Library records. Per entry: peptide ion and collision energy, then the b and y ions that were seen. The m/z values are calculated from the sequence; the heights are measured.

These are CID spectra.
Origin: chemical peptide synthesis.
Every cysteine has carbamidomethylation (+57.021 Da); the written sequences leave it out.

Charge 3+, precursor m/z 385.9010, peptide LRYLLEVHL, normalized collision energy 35
132.102 / 1 [y1]; 135.084 / 1 [y2++]; 135.600 / 1 [b2++]; 184.618 / 1 [y3++]; 217.132 / 1 [b3++];
249.140 / 6 [y4++]; 269.161 / 4 [y2]; 270.192 / 4 [b2]; 273.674 / 10 [b4++]; 305.682 / 28 [y5++];
330.216 / 74 [b5++]; 362.224 / 1 [y6++]; 368.229 / 38 [y3]; 394.737 / 8 [b6++]; 433.256 / 9 [b3];
443.755 / 2 [y7++]; 444.271 / 2 [b7++]; 497.272 / 100 [y4]; 512.801 / 6 [b8++]; 521.806 / 3 [y8++];
546.340 / 50 [b4]; 610.356 / 27 [y5]; 659.424 / 9 [b5]; 723.440 / 1 [y6]; 788.466 / 1 [b6];
887.535 / 1 [b7]

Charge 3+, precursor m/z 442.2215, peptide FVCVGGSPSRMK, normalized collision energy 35
147.113 / 1 [y1]; 247.144 / 11 [b2]; 261.147 / 1 [y4++]; 278.153 / 1 [y2]; 309.673 / 1 [y5++];
353.189 / 1 [y6++]; 381.700 / 2 [y7++]; 407.175 / 6 [b3]; 410.211 / 8 [y8++]; 459.745 / 10 [y9++];
506.243 / 1 [b4]; 521.286 / 1 [y4]; 524.256 / 1 [b10++]; 539.760 / 100 [y10++]; 563.265 / 1 [b5];
589.294 / 11 [y11++]; 589.776 / 11 [b11++]; 618.339 / 2 [y5]; 620.286 / 1 [b6]; 705.371 / 1 [y6];
707.318 / 1 [b7]; 762.393 / 1 [y7]; 819.414 / 1 [y8]; 891.403 / 1 [b9]

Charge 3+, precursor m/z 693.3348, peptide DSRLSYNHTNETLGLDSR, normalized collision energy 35
203.066 / 1 [b2]; 262.151 / 34 [y2]; 274.145 / 1 [y5++]; 280.145 / 1 [b5++]; 330.687 / 1 [y6++];
359.167 / 1 [b3]; 361.677 / 1 [b6++]; 377.178 / 2 [y3]; 381.211 / 1 [y7++]; 418.698 / 1 [b7++];
472.251 / 1 [b4]; 487.228 / 11 [b8++]; 490.262 / 3 [y4]; 502.754 / 1 [y9++]; 537.752 / 12 [b9++];
547.283 / 18 [y5]; 553.278 / 2 [y10++]; 559.283 / 2 [b5]; 594.773 / 10 [b10++]; 621.807 / 7 [y11++];
659.295 / 20 [b11++]; 660.367 / 14 [y6]; 678.829 / 5 [y12++]; 709.818 / 8 [b12++]; 722.347 / 4 [b6];
760.360 / 2 [y13++]; 761.415 / 15 [y7]; 766.360 / 11 [b13++]; 794.871 / 6 [b14++]; 803.876 / 2 [y14++];
836.390 / 14 [b7]; 851.413 / 18 [b15++]; 860.418 / 4 [y15++]; 890.458 / 9 [y8]; 908.927 / 100 [b16++];
938.469 / 3 [y16++]; 952.443 / 1 [b17++]; 973.449 / 8 [b8]; 981.985 / 1 [y17++]; 1004.501 / 21 [y9];
1074.496 / 1 [b9]; 1105.548 / 11 [y10]; 1188.539 / 1 [b10]; 1242.607 / 1 [y11]; 1317.582 / 1 [b11];
1418.630 / 1 [b12]

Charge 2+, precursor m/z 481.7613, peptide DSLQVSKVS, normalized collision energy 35
203.066 / 1 [b2]; 205.118 / 13 [y2]; 260.160 / 1 [y5++]; 316.150 / 6 [b3]; 324.190 / 1 [y6++];
333.213 / 9 [y3]; 379.706 / 71 [b7++]; 380.732 / 13 [y7++]; 420.245 / 31 [y4]; 424.248 / 1 [y8++];
429.240 / 100 [b8++]; 444.209 / 14 [b4]; 519.314 / 20 [y5]; 543.277 / 19 [b5]; 630.309 / 12 [b6];
647.372 / 14 [y6]; 758.404 / 65 [b7]; 760.456 / 4 [y7]; 857.473 / 82 [b8]